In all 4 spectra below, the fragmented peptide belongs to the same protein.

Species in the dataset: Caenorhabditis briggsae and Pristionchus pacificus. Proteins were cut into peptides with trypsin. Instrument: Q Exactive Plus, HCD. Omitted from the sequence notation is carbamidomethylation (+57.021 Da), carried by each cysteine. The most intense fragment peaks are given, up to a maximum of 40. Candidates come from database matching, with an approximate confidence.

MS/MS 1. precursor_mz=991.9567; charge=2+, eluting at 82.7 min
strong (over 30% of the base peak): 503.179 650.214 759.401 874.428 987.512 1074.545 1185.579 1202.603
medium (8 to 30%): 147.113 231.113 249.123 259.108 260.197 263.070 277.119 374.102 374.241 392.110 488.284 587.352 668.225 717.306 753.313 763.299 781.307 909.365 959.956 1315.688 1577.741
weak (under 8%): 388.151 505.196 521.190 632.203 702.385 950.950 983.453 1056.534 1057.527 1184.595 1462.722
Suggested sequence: EFEDM[+15.9949]LQSLDGDVNNLK (99%)
Interpreted peaks:
y10 1074.55
y8 874.43
b5-H2O 650.21
y11 1202.60
y7 759.40
y11-NH3 1185.58
y9 987.51
b4-H2O 503.18
y12 1315.69
y4 488.28
y5 587.35
int EDM[+15.9949]-H2O 374.10
a2 249.12
b6 781.31
int EDM[+15.9949] 392.11
b6-H2O 763.30
y3 374.24
int DM[+15.9949] 263.07
y2 260.20
y1 147.11
b5 668.23
b6-CH4SO 717.31
b2 277.12
b7 909.37
b2-H2O 259.11
y14 1577.74
prec-CH4SO++ 959.96
a6 753.31
y10-NH3 1057.53
b4 521.19
y6 702.39
y13 1462.72
b3-H2O 388.15
y10-H2O 1056.53
y11-H2O 1184.60
int EDM[+15.9949]L 505.20

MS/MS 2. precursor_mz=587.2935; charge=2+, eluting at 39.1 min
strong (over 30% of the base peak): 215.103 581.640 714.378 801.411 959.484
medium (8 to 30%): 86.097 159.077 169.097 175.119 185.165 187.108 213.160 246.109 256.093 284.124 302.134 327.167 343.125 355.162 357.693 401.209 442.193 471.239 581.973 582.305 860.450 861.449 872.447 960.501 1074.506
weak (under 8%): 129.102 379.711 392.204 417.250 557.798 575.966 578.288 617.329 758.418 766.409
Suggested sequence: VDSASPAEIER (99%)
Interpreted peaks:
y6 714.38
y7 801.41
b2 215.10
y9 959.48
immonium L/I 86.10
a2 187.11
b3 302.13
y10 1074.51
y6++ 357.69
y8 872.45
y7++ 401.21
b3-H2O 284.12
b4-H2O 355.16
y1 175.12
y9-H2O++ 471.24
int PA 169.10
int ASPA 327.17
int SA 159.08
b5-H2O 442.19
int SAS 246.11
y3 417.25
y5 617.33
prec-H2O++ 578.29
y7-H2O++ 392.20

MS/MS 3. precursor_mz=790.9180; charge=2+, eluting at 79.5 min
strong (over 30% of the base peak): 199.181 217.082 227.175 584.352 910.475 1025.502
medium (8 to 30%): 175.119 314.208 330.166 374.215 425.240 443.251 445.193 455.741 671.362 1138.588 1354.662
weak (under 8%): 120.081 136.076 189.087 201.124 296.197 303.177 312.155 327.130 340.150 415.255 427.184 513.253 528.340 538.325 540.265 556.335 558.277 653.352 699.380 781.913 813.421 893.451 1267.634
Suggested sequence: LLSELDPNDPLAQR (99%)
Interpreted peaks:
y8 910.48
y5 584.35
y9 1025.50
a2 199.18
b2 227.18
int SE 217.08
b4 443.25
int SELD 445.19
y12 1354.66
int LSE 330.17
y8++ 455.74
y10 1138.59
b4-H2O 425.24
b6 671.36
b3 314.21
y1 175.12
y3 374.22
y2 303.18
int LSE-H2O 312.16
a5 528.34
int SE-CO 189.09
y11 1267.63
b5 556.34
a4 415.26
b3-H2O 296.20
b6-H2O 653.35
y7 813.42
y6 699.38
b5-H2O 538.33
int DPN 327.13
int LS 201.12
y9++ 513.25
prec-H2O++ 781.91
y8-NH3 893.45

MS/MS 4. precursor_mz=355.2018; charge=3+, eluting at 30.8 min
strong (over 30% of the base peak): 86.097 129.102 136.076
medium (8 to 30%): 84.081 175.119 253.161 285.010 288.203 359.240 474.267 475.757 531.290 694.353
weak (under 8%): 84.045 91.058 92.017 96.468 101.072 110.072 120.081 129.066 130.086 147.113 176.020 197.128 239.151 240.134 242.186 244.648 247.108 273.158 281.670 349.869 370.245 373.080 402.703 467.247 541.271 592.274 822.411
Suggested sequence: LKQYGDAIR (99%)
Interpreted peaks:
immonium L/I 86.10
immonium Y 136.08
y3 359.24
immonium K-NH3 84.08
y1 175.12
y8++ 475.76
y2 288.20
y4 474.27
y5 531.29
y6 694.35
immonium Q 101.07
y7 822.41
y7-H2O++ 402.70
immonium Q-NH3 84.05
y8-NH3++ 467.25
b2 242.19
b3 370.25

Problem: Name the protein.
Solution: Vab-10 (WBGene00097822, A0A2A6BT21, Pristionchus pacificus).